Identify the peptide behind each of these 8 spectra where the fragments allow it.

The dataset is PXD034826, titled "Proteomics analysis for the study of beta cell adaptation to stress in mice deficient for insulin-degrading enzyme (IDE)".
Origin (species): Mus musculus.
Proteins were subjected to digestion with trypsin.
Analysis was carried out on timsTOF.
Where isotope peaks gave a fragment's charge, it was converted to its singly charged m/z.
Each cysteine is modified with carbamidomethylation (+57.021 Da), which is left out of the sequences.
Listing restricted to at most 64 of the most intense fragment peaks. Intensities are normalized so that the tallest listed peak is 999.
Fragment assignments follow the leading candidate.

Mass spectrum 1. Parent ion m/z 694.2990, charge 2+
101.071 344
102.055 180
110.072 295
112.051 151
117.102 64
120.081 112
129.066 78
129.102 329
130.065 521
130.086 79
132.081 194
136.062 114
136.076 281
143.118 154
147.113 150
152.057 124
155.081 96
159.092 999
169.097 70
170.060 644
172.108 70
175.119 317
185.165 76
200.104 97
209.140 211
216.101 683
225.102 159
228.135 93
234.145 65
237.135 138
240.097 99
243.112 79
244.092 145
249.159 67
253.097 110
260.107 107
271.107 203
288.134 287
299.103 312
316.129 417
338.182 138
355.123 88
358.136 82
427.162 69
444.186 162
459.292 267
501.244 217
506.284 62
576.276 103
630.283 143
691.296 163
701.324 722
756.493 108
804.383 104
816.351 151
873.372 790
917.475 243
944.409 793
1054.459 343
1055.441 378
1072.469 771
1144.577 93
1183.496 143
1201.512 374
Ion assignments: 175.119 -> y1, 338.182 -> y2, 501.244 -> y3, 630.283 -> y4, 701.324 -> y5, 816.351 -> y6, 873.372 -> y7, 944.409 -> y8, 1072.469 -> y9, 1201.512 -> y10, 316.129 -> b2, 444.186 -> b3, 1054.459 -> y9-H2O, 1055.441 -> y9-NH3, 1183.496 -> y10-H2O, 427.162 -> b3-NH3, 288.134 -> a2, 129.066 -> int(AG), 172.108 -> int(QA-CO), 200.104 -> int(QA), 244.092 -> int(AGD), 101.071 -> imm. Q, 102.055 -> imm. E, 136.076 -> imm. Y, 159.092 -> imm. W
Sequences that fit:
#1 WEQAGDAEYYR (very strong)
Residues the ladder does not order: none

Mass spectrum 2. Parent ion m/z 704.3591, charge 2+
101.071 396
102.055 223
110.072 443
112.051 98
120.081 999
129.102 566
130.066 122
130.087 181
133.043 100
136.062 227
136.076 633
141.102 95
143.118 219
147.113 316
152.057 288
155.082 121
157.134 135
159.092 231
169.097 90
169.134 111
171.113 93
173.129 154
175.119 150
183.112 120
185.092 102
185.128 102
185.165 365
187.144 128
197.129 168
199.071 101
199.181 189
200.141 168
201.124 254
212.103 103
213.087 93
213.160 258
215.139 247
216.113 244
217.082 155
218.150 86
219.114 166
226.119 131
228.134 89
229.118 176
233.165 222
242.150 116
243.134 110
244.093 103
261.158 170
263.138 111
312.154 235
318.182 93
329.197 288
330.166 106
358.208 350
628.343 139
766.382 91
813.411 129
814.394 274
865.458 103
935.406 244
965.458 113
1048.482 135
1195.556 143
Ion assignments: 175.119 -> y1, 935.406 -> y9, 1048.482 -> y10, 1195.556 -> y11, 213.160 -> b2, 814.394 -> b7-H2O, 185.165 -> a2, 102.055 -> imm. E, 120.081 -> imm. F
Sequences that fit:
#1 LVFLDEDASSGVR (moderate)

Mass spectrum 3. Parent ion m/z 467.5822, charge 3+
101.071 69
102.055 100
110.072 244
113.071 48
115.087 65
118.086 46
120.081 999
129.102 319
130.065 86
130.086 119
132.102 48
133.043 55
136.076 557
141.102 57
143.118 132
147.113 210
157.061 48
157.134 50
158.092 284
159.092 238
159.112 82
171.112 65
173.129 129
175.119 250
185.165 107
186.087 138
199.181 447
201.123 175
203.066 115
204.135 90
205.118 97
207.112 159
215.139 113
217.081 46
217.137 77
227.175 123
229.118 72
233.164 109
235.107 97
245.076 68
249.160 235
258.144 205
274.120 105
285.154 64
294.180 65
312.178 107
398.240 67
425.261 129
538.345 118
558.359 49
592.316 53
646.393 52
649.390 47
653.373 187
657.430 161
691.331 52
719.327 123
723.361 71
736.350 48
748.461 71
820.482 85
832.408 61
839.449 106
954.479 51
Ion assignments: 147.113 -> y1, 294.180 -> y2, 312.178 -> y5(2+), 227.175 -> b2, 129.102 -> y1-H2O, 130.086 -> y1-NH3, 199.181 -> a2, 102.055 -> imm. E, 120.081 -> imm. F
Sequences that fit:
#1 LLFSESTSIEFK (strong)
Residues the ladder does not order: F3-T7, S8-E10

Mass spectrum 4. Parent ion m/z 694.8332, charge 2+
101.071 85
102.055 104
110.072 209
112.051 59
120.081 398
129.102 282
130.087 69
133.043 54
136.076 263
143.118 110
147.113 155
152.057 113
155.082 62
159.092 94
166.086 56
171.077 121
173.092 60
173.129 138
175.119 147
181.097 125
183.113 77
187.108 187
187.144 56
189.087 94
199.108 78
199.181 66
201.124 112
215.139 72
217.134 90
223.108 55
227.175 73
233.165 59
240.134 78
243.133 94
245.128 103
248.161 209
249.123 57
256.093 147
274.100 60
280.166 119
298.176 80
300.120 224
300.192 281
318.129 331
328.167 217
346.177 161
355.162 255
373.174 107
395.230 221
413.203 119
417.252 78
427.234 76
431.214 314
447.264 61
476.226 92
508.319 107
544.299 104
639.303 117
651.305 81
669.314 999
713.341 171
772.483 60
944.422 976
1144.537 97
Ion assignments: 175.119 -> y1, 476.226 -> y3, 944.422 -> y8, 1144.537 -> y10, 245.128 -> b2, 346.177 -> b3, 328.167 -> b3-H2O, 427.234 -> b4-H2O, 217.134 -> a2, 280.166 -> int(PTV-H2O), 298.176 -> int(PTV), 395.230 -> int(PTVP), 101.071 -> imm. Q, 120.081 -> imm. F, 159.092 -> imm. W
Sequences that fit:
#1 FPTVPGAQDWDR (strong)
Species: Mus musculus; Residues the ladder does not order: F1-P2, P5-D9, W10-D11

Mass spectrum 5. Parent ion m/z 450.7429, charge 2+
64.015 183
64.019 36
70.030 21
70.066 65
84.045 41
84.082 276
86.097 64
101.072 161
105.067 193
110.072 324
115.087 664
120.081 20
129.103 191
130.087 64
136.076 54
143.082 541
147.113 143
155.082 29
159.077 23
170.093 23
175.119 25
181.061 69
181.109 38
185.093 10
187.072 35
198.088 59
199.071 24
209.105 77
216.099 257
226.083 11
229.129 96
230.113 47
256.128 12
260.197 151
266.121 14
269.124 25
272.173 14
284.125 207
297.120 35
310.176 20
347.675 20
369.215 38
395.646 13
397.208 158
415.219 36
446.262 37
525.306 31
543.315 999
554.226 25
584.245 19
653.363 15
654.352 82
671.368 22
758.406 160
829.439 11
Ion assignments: 147.113 -> y1, 260.197 -> y2, 446.262 -> y4, 543.315 -> y5, 671.368 -> y6, 758.406 -> y7, 829.439 -> y8, 143.082 -> b2, 230.113 -> b3, 129.103 -> y1-H2O, 130.087 -> y1-NH3, 525.306 -> y5-H2O, 653.363 -> y6-H2O, 654.352 -> y6-NH3, 115.087 -> a2, 155.082 -> int(PG), 159.077 -> int(AS), 187.072 -> int(GE), 198.088 -> int(SQ-H2O), 216.099 -> int(SQ), 284.125 -> int(PGE), 397.208 -> int(PGEL), 70.066 -> imm. P, 84.045 -> imm. E-H2O, 84.082 -> imm. K-NH3, 86.097 -> imm. L/I, 101.072 -> imm. Q
Sequences that fit:
#1 AASQPGELK (very strong)
Species: Mus musculus; Residues the ladder does not order: G6-E7

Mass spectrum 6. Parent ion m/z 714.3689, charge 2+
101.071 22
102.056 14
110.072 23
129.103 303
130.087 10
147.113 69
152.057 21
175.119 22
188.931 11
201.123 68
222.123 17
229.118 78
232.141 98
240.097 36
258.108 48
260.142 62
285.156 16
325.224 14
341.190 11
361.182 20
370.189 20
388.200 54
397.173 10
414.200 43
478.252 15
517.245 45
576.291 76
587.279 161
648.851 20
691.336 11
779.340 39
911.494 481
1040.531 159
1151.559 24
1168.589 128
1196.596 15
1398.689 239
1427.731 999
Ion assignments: 175.119 -> y1, 232.141 -> y2, 361.182 -> y3, 587.279 -> y5, 911.494 -> y8, 1040.531 -> y9, 1168.589 -> y10, 648.851 -> y11(2+), 260.142 -> b2, 388.200 -> b3, 517.245 -> b4, 1196.596 -> b10, 1151.559 -> y10-NH3, 576.291 -> y10-NH3(2+), 370.189 -> b3-H2O, 1427.731 -> precursor, 325.224 -> int(PVK), 101.071 -> imm. Q, 102.056 -> imm. E
Sequences that fit:
#1 MKQEPVKPEEGR (very strong)
Species: Mus musculus; Residues the ladder does not order: P5-K7, P8-E9

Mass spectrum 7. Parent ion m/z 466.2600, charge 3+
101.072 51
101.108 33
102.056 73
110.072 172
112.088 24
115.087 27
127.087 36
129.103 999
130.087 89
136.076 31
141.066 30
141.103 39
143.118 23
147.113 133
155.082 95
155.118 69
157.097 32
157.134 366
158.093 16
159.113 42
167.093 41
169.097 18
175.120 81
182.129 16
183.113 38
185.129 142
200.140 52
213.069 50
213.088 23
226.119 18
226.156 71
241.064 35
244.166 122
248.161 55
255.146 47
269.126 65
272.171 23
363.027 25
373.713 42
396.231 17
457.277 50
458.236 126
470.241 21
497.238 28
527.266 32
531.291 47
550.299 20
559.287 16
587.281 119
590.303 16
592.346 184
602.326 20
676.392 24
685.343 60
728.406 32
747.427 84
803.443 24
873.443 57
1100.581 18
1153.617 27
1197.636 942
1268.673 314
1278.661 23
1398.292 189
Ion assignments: 175.120 -> y1, 272.171 -> y2, 531.291 -> y5, 602.326 -> y6, 873.443 -> y9, 1100.581 -> y11, 1197.636 -> y12, 1268.673 -> y13, 200.140 -> b2, 158.093 -> y1-NH3, 255.146 -> y2-NH3, 182.129 -> b2-H2O, 183.113 -> b2-NH3, 101.108 -> a1, 112.088 -> imm. R-NH3
Sequences that fit:
#1 KAPARPSSASATPR (very strong)
Species: Mus musculus; Residues the ladder does not order: A4-R5, P6-S8, S10-T12

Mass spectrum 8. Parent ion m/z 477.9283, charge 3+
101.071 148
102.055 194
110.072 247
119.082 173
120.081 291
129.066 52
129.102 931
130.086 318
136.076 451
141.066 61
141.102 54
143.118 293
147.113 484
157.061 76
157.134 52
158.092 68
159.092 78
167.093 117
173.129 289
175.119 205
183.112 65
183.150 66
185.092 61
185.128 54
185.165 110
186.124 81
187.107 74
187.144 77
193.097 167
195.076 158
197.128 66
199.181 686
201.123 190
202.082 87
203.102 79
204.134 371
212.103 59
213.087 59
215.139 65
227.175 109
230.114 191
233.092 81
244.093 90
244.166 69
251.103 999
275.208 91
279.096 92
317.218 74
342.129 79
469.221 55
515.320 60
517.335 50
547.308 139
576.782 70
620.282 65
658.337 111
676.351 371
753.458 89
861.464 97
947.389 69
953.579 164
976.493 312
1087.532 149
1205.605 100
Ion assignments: 147.113 -> y1, 275.208 -> y2, 517.335 -> y4, 861.464 -> y7, 976.493 -> y8, 1205.605 -> y10, 227.175 -> b2, 129.102 -> y1-H2O, 130.086 -> y1-NH3, 1087.532 -> y9-NH3, 199.181 -> a2, 101.071 -> imm. Q, 102.055 -> imm. E
Sequences that fit:
#1 LITQDTENELKK (very strong)
Residues the ladder does not order: T3-Q4, T6-N8, E9-L10